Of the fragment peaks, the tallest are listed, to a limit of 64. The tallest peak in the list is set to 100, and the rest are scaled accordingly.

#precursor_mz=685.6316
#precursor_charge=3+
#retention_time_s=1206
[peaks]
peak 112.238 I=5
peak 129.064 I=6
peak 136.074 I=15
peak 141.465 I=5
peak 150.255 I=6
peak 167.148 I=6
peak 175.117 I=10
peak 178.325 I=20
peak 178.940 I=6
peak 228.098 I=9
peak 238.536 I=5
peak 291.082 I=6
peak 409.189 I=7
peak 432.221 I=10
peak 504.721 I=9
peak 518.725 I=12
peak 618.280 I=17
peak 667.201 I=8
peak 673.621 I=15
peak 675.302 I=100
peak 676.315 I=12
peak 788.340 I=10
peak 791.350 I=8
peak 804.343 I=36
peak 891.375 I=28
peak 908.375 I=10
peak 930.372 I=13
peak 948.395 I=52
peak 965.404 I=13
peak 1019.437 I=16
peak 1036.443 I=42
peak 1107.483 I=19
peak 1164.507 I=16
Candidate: SSAYAHQYGAAGSEGGEQER
Confidence in the match: 99%
Other possibilities: none
Modifications: none; Precursor mass error: +0.2 ppm; Explained intensity: 76%; Bonds covered: 11 of 19; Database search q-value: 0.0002; Precursor neutral mass: 2053.873 Da
Peak labels: 129.064 (int. GA) | 136.074 (immonium Y) | 175.117 (y1) | 228.098 (b3-H2O) | 432.221 (y3) | 518.725 (b10²⁺) | 618.280 (y5) | 675.302 (y6) | 788.340 (y15²⁺) | 804.343 (y7) | 891.375 (y8) | 908.375 (b8) | 948.395 (y9) | 965.404 (b9) | 1019.437 (y10) | 1036.443 (b10) | 1107.483 (b11) | 1164.507 (b12)

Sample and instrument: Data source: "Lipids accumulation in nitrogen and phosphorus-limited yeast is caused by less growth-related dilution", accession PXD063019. Species listed for the study: Yarrowia lipolytica and Rhodotorula toruloides. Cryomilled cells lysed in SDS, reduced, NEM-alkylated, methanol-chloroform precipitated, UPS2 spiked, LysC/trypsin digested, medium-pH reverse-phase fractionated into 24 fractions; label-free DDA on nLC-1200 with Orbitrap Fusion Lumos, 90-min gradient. Conditions of this sample: strain: IFO0880; material: cells; method: label-free data-dependent acquisition, Orbitrap Fusion Lumos. Enzymatic digestion was performed using trypsin. Ion dissociation was performed by HCD.